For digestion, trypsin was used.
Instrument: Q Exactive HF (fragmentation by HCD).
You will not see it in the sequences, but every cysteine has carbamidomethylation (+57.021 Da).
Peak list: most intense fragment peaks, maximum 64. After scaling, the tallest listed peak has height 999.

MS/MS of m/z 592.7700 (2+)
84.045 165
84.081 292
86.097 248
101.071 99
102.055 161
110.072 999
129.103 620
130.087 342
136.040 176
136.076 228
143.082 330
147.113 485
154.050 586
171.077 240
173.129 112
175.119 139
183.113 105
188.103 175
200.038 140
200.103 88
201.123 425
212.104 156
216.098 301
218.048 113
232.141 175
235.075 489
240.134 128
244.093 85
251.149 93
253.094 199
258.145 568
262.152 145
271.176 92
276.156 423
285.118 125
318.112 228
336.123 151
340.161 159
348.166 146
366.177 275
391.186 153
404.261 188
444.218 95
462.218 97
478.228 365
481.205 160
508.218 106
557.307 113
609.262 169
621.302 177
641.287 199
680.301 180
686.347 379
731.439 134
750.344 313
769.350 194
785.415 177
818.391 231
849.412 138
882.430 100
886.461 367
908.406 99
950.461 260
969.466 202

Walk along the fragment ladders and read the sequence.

Converting the precursor at m/z 592.7700 (2+) to neutral mass gives 1183.525 Da.

The y ions, taken from the C-terminus, build up from water plus a proton (19.018):
y1 175.119: +156.101 = R
y2 232.141: +57.022 = G
y4 508.218: +276.077 = a gap that may be E + M(+15.99) (this step gives no order)
y5 621.302: +113.084 = L/I
y6 750.344: +129.042 = E
y7 849.412: +99.068 = V
y8 950.461: +101.049 = T
Between the last y ion and the whole peptide (MH+): 234.07 = a gap that may be M(+15.99) + S (this step gives no order)

Take a proton (1.007) as the start and read the b series from the N-terminus:
b2 235.075: +234.068 = a gap that may be M(+15.99) + S (this step gives no order)
b3 336.123: +101.048 = T

What the steps support is <234.068>TVEL<276.077>GR; they leave the rest open. Mass does not tell L from I, so L stands for either.

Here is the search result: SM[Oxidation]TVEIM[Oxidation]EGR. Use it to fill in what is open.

SM[Oxidation] weighs 234.067, for the gap of 234.068.
M[Oxidation]E weighs 276.078, for the gap of 276.077.
Its calculated mass is 1183.521 Da, and the precursor gives 1183.525.

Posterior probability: 0.99
What each peak is:
ion	m/z
b2	235.08
y6-CH4SO	686.35
y8-CH4SO	886.46
y6	750.34
y8	950.46
L/I immonium	86.10
b2-CH4SO	171.08
b3-H2O	318.11
y5	621.30
y7-CH4SO	785.42
y2	232.14
E-H2O immonium	84.05
E immonium	102.06
b3	336.12
y1	175.12
y7	849.41
y5-CH4SO	557.31
y4	508.22
y4-CH4SO	444.22
Apparently also in the isolation window: DLHDQLADEK/2 at m/z 592.29, with y1 147.11, y2 276.16, b3 366.18, y4 462.22, b4 481.21, b5 609.26, y7 818.39, b8 908.41